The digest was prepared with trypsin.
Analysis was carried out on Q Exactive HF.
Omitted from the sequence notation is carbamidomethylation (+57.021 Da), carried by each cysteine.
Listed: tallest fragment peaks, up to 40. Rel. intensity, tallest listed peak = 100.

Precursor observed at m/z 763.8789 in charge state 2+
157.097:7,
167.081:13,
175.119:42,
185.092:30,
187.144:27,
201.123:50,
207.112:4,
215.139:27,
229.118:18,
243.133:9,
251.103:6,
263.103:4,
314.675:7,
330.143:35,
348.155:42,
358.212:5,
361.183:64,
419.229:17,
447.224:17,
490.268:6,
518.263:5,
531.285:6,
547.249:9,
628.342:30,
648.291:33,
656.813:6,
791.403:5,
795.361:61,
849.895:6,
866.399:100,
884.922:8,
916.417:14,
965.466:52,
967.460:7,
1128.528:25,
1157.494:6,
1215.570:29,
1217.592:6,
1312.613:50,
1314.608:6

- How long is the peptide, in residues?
  Number of residues: 14.

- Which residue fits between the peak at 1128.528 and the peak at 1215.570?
  The peaks are 87.042 apart, matching serine (S) with residue mass 87.032.

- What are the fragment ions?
  157.097: internal PS-CO
167.081: internal PS-H2O
175.119: y1
185.092: internal PS
187.144: a2
215.139: b2
251.103: internal SY
330.143: internal PSY-H2O
348.155: internal PSY
361.183: y3
419.229: internal VAFT
447.224: internal PSYV
518.263: internal PSYVA
547.249: y5
648.291: y6
656.813: y12(2+)
795.361: y7
866.399: y8
965.466: y9
1128.528: y10
1215.570: y11
1312.613: y12

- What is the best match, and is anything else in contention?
  ITPSYVAFTADGER
Estimated confidence: 0.99

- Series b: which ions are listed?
  b2.